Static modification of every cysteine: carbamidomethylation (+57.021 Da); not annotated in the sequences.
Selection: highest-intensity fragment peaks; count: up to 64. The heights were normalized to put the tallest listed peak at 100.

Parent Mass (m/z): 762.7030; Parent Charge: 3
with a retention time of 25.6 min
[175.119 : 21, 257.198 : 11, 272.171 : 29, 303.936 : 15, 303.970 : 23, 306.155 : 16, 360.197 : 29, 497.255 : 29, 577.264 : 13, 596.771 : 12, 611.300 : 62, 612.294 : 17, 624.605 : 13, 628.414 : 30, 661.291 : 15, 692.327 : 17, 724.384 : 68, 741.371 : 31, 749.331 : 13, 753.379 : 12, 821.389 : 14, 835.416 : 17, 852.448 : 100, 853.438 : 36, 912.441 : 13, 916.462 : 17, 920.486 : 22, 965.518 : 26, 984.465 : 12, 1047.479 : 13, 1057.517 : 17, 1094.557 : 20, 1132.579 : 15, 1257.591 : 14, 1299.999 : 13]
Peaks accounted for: 175.119 y_1; 360.197 y_3; 497.255 y_4; 611.300 y_5; 306.155 y_5(2+); 724.384 y_6; 852.448 y_7; 965.518 y_8; 1094.557 y_9; 257.198 b_2; 916.462 b_8; 596.771 b_10(2+); 661.291 b_11(2+); 835.416 y_7-17; 612.294 y_10-18(2+); 1047.479 b_18-18(2+); 741.371 precursor-64(3+)
Top candidate: KKMEGDLNEM[Oxidation]EIQLNHANR
Chance of being right: 55%
Also possible: KKM[Oxidation]EGDLNEMEIQLNHANR [40%]
These differ only in where the modification sits.

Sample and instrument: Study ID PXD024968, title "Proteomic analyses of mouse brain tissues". Taxon: Mus musculus. Proteolytic enzyme: trypsin. The fragmentation method was HCD, and the measurements were made on Q Exactive HF.